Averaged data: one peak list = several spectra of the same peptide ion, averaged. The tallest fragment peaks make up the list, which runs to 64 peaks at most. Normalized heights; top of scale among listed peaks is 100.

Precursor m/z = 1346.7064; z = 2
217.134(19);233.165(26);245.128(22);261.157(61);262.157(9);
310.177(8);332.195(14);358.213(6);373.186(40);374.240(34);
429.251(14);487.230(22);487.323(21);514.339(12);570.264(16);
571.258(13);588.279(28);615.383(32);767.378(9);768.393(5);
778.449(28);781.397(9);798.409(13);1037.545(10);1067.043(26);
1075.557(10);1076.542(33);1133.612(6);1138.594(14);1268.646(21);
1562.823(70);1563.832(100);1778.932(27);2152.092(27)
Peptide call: FIAPLPFQN(+0.98)TPVVETMQYGALLGGK
Est. probability: 0.90
PTMs: deamidation on N9 | Theoretical neutral mass: 2691.3982 Da | Protein's organism: Escherichia coli | Residues the ladder does not order: F1-I2, L5-T10, P11-E14, M16-Q17, G19-A20, L22-K25
Identified fragments: 374.240 is y4 | 487.323 is y5 | 615.383 is y7 | 778.449 is y8 | 1037.545 is y10 | 1138.594 is y11 | 1562.823 is y15 | 261.157 is b2 | 332.195 is b3 | 429.251 is b4 | 1067.043 is y20-H2O++ | 233.165 is a2 | 217.134 is PF-CO internal | 245.128 is PF internal | 358.213 is LPF internal | 373.186 is PFQ internal | 262.157 is b2 iso1 | 1563.832 is y15 iso1

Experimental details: The origin of the sample is Escherichia coli. The fragmentation method was HCD.